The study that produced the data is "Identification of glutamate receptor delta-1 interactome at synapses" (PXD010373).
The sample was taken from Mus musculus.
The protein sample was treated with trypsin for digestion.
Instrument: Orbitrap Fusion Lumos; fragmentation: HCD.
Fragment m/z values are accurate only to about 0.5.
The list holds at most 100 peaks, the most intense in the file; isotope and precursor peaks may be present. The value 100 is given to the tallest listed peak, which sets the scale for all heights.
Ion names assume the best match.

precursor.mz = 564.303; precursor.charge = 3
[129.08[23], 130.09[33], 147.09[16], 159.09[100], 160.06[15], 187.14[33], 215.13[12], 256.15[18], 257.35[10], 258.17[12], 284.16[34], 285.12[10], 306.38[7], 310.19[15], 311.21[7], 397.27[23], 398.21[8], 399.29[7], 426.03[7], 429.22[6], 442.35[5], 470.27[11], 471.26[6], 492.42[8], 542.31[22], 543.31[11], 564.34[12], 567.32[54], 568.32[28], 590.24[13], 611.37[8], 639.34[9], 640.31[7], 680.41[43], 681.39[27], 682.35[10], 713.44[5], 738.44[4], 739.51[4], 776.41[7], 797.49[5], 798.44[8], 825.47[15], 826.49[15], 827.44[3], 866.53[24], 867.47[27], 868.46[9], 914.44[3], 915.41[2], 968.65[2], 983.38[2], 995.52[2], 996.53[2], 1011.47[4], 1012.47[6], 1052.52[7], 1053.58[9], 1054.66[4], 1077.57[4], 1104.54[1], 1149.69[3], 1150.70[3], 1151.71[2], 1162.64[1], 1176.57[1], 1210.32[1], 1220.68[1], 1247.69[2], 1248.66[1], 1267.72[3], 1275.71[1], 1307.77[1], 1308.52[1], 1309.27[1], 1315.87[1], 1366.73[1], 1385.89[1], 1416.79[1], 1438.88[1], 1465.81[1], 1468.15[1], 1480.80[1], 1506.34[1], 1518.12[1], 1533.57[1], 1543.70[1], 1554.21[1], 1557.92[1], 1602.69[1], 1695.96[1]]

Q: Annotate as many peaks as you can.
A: 147.09 is y1, 310.19 is y2, 397.27 is y3, 567.32 is y5, 284.16 is y5++, 680.41 is y6, 866.53 is y7, 1052.52 is y8, 1149.69 is y9, 429.22 is b4, 215.13 is b4++, 542.31 is b5, 639.34 is b6, 825.47 is b7, 1011.47 is b8, 129.08 is y1-H2O, 130.09 is y1-NH3, 492.42 is y4-H2O, 611.37 is a6, 159.09 is imm. W, 398.21 is y3 13C

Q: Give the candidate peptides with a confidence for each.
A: DKQGIPWWLGLSYK (high); DKQGLPWWLGISYK (very low)
Mass alone cannot separate the I and L versions.

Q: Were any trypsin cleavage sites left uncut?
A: 1 skipped, after K2.